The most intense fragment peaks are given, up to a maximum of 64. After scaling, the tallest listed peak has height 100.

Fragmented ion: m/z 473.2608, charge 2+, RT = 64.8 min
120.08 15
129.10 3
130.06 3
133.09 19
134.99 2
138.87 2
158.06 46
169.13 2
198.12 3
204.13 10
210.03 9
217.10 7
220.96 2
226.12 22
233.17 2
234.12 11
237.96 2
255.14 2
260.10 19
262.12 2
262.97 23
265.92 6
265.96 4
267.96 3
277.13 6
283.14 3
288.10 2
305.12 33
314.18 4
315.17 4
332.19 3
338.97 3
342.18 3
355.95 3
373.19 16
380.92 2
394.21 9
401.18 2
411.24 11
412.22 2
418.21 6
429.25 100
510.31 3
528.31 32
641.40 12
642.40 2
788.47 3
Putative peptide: (carb)-NFLVPQGK
Assignment confidence: fairly confident
Monoisotopic mass: 944.5080 Da | Observed mass: 944.507 Da | Residues the ladder does not order: G7-K8
Peak annotations: 429.25 y(4); 158.06 b(1); 305.12 b(2); 528.31 y(5); 226.12 int. PQ; 120.08 imm. F; 641.40 y(6); 411.24 y(4)-H2O; 204.13 y(2); 418.21 b(3); 277.13 a(2); 314.18 y(3)-H2O; 315.17 y(3)-NH3; 198.12 int. PQ-CO; 283.14 int. PQG; 129.10 y(1)-H2O; 130.06 a(1); 788.47 y(7); 332.19 y(3); 401.18 b(3)-NH3; 288.10 b(2)-NH3; 412.22 y(4)-NH3

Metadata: Protein cleavage by trypsin. Spectrometer: Q Exactive Plus.